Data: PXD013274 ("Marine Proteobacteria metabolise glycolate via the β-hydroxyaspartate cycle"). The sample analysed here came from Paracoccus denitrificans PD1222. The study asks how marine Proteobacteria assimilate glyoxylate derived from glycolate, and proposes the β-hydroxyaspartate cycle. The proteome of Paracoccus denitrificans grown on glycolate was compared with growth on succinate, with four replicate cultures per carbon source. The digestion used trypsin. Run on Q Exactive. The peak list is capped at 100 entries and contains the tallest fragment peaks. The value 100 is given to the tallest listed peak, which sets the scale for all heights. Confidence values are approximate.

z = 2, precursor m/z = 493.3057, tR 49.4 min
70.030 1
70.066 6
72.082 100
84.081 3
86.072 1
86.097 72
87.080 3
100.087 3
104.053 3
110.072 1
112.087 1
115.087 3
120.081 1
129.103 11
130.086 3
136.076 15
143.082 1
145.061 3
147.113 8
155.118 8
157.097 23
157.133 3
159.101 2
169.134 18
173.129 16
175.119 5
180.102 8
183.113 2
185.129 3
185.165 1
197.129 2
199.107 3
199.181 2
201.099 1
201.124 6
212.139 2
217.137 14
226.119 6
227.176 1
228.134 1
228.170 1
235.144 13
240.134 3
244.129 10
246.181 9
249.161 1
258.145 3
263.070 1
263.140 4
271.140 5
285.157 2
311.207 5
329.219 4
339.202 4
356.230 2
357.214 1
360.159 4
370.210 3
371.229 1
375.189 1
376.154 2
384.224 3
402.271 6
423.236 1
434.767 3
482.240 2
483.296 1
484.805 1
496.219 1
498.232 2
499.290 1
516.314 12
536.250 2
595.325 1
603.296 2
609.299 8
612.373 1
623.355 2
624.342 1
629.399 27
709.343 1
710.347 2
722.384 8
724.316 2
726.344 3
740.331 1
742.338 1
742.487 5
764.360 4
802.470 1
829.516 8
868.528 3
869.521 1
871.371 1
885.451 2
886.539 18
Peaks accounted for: 147.113 (y1 +K) | 246.181 (y2 +V) | 402.271 (y4 +GV) | 516.314 (y5 +N) | 629.399 (y6 +I) | 742.487 (y7 +I) | 829.516 (y8 +S) | 886.539 (y9 +G) | 157.097 (b2 +VG) | 244.129 (b3 +S) | 357.214 (b4 +I) | 130.086 (y1-NH3) | 228.170 (y2-H2O) | 499.290 (y5-NH3) | 612.373 (y6-NH3) | 868.528 (y9-H2O) | 434.767 (y9-H2O 2+) | 226.119 (b3-H2O) | 339.202 (b4-H2O) | 623.355 (b7-H2O) | 624.342 (b7-NH3) | 129.103 (a2) | 329.219 (a4) | 145.061 (int. GS) | 173.129 (int. SI-CO) | 183.113 (int. SI-H2O) | 199.181 (int. II-CO) | 201.124 (int. SI) | 227.176 (int. II) | 228.134 (int. IN) | 240.134 (int. GSI-H2O) | 258.145 (int. GSI) | 271.140 (int. NGV) | 285.157 (int. ING) | 370.210 (int. NGVV) | 371.229 (int. GSII) | 384.224 (int. INGV) | 72.082 (immonium V) | 84.081 (immonium K-NH3) | 86.097 (immonium L/I)
Assignment: VGSIINGVVK (high, 99%)
Modifications: none | Molecular formula: C44H80N12O13 | Explained intensity: 67% | Protein: Transcription termination/antitermination protein NusA (nusA, A1B585) | Species: Paracoccus denitrificans | Measured neutral mass: 984.597 Da | Residues whose order the peaks leave open: G7-V8
Further peaks fit a co-eluting peptide: VYLGETFR [z=2] - 175.119 (y1) | 263.140 (b2) | 423.236 (y3) | 609.299 (y5) | 722.384 (y6) | 885.451 (y7)